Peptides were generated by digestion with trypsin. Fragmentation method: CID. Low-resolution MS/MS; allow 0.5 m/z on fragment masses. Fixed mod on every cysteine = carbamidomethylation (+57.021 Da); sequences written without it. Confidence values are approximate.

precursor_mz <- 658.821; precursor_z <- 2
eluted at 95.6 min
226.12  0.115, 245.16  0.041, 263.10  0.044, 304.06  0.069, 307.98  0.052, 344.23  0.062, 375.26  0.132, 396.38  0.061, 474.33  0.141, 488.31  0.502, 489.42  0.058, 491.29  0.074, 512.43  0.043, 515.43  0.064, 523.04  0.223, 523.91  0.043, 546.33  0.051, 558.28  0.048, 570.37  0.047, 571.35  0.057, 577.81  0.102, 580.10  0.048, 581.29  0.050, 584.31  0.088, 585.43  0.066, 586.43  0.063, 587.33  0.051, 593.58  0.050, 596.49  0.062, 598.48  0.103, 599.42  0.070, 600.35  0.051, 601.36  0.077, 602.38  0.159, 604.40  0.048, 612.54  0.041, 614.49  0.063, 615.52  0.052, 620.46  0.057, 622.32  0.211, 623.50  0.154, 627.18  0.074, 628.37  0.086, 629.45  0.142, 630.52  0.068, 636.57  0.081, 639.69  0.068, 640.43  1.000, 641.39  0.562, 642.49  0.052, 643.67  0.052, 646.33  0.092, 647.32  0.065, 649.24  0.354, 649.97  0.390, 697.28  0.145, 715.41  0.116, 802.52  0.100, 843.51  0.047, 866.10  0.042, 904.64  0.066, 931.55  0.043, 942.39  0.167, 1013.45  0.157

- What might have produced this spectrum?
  {"[Formyl]-ELDESLQVAER": 0.85}

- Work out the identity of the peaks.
  375.26 y(3), 474.33 y(4), 584.31 b(5)-H2O, 602.38 y(5), 649.97 precursor-H2O++, 697.28 b(6)-H2O, 715.41 b(6) or y(6), 802.52 y(7), 843.51 b(7), 931.55 y(8), 942.39 b(8), 1013.45 b(9)

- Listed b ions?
  b7, b8 and b9.

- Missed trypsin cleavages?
  No missed cleavages.

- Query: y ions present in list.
  y3, y4, y5, y7 and y8.

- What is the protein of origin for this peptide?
  Clusterin (CLU, P10909), residues 326 to 336.